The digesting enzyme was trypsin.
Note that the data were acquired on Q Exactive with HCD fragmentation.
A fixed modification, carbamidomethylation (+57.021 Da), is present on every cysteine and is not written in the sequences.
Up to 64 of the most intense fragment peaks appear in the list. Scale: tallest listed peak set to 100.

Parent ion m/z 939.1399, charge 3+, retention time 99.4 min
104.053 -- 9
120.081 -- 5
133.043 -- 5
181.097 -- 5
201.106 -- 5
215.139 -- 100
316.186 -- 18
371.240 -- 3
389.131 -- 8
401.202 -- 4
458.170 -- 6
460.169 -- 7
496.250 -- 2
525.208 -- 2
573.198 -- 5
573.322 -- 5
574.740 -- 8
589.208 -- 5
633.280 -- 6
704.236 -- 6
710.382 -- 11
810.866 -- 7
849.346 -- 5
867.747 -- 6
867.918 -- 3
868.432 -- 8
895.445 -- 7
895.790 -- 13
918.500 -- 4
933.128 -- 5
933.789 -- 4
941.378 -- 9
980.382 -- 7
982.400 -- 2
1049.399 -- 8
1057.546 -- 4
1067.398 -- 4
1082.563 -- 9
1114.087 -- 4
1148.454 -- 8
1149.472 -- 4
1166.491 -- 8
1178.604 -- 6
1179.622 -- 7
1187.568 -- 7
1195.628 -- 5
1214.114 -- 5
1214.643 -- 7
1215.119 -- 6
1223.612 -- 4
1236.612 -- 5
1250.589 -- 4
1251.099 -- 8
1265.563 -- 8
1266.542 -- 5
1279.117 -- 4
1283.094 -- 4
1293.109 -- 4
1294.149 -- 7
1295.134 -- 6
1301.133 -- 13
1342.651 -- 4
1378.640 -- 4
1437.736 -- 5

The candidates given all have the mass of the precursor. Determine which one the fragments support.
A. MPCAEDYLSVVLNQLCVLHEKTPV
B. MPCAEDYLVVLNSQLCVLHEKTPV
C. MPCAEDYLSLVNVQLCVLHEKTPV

A
b and y ion matches: 24 for A, 19 for B and 20 for C.

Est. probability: 99%
Assignments: y_2 215.139; y_3 316.186; b_22(2+) 1301.133; y_6 710.382; y_9 1082.563; immonium M 104.053; b_3 389.131; b_10 1166.491; b_9-H2O 1049.399; b_11 1265.563; b_10-H2O 1148.454; b_21(2+) iso1 1251.099; y_22(2+) 1294.149; b_4 460.169; y_23(3+) 895.445; b_8 980.382; y_20(2+) 1178.604; int. PCAE 458.170; b_6 704.236; y_12 1437.736; y_10 1195.628; a_2 201.106; immonium C(cam) 133.043; b_5 589.208; int. PCAED 573.198; y_5 573.322; y_21(2+) 1214.114; prec-H2O(3+) 933.128; y_19(2+) 1114.087; y_16(2+) 918.500; b_9 1067.398; y_23(2+) 1342.651; b_21(2+) 1250.589; b_12 1378.640; int. HEKT 496.250